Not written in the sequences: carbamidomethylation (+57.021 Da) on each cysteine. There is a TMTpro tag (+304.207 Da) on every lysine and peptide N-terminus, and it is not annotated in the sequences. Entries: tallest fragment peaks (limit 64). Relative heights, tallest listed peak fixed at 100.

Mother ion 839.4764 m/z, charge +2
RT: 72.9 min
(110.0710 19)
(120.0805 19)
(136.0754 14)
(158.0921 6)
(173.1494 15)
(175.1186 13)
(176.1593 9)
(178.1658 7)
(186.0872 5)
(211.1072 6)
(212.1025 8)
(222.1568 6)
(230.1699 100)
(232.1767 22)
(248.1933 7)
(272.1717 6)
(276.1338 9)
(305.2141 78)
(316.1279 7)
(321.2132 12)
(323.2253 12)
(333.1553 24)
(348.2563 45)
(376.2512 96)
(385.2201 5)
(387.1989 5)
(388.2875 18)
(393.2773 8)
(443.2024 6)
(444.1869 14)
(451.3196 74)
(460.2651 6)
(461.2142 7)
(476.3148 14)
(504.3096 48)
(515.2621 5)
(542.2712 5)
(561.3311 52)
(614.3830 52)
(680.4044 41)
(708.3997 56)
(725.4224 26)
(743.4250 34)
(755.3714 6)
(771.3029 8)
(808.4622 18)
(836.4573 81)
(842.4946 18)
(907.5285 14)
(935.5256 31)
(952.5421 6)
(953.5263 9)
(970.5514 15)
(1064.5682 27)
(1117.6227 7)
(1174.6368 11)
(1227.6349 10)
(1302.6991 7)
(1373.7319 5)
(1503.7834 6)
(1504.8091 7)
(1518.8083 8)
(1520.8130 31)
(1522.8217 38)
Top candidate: AQGFQVEYK
Conf.: 99%
Modifications: only the fixed ones | Chemical formula: C65[13C]14H122N14[15N]4O21 | Theoretical neutral mass: 1676.9383 Da | Precursor mass error: -0.0 ppm | Intensity explained: 67% | Backbone bonds with an ion: 8 of 8 | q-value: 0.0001
Peak identities:
(110.0710 19) = ?
(120.0805 19) = immonium F
(136.0754 14) = immonium Y
(158.0921 6) = internal QG-CO
(173.1494 15) = ?
(175.1186 13) = ?
(176.1593 9) = ?
(178.1658 7) = ?
(186.0872 5) = internal QG
(211.1072 6) = ?
(212.1025 8) = ?
(222.1568 6) = ?
(230.1699 100) = ?
(232.1767 22) = ?
(248.1933 7) = ?
(272.1717 6) = ?
(276.1338 9) = internal FQ
(305.2141 78) = tag ion
(316.1279 7) = ?
(321.2132 12) = ?
(323.2253 12) = ?
(333.1553 24) = internal QGF
(348.2563 45) = a1
(376.2512 96) = b1
(385.2201 5) = ?
(387.1989 5) = ?
(388.2875 18) = ?
(393.2773 8) = ?
(443.2024 6) = ?
(444.1869 14) = ?
(451.3196 74) = y1
(460.2651 6) = ?
(461.2142 7) = internal QGFQ
(476.3148 14) = a2
(504.3096 48) = b2
(515.2621 5) = ?
(542.2712 5) = ?
(561.3311 52) = b3
(614.3830 52) = y2
(680.4044 41) = a4
(708.3997 56) = b4
(725.4224 26) = ?
(743.4250 34) = y3
(755.3714 6) = ?
(771.3029 8) = ?
(808.4622 18) = a5
(836.4573 81) = b5
(842.4946 18) = y4
(907.5285 14) = a6
(935.5256 31) = b6
(952.5421 6) = y5-H2O
(953.5263 9) = y5-NH3
(970.5514 15) = y5
(1064.5682 27) = b7
(1117.6227 7) = y6
(1174.6368 11) = y7
(1227.6349 10) = b8
(1302.6991 7) = y8
(1373.7319 5) = ?
(1503.7834 6) = ?
(1504.8091 7) = ?
(1518.8083 8) = ?
(1520.8130 31) = ?
(1522.8217 38) = ?

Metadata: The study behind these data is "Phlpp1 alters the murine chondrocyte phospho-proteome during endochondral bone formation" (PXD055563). Taxonomy: Mus musculus. Cell lysis in SDS/TEAB, S-trap trypsin digestion, TMTpro labelling, basic pH fractionation into 12 concatenated fractions; part analysed as total proteome, rest Fe-NTA phosphopeptide enriched; nanoLC C18 120 min gradient, Orbitrap Eclipse DDA. Conditions of this sample: material: chondrocytes; extract: total protein (unenriched); fraction: 07. Proteolysis was carried out with trypsin.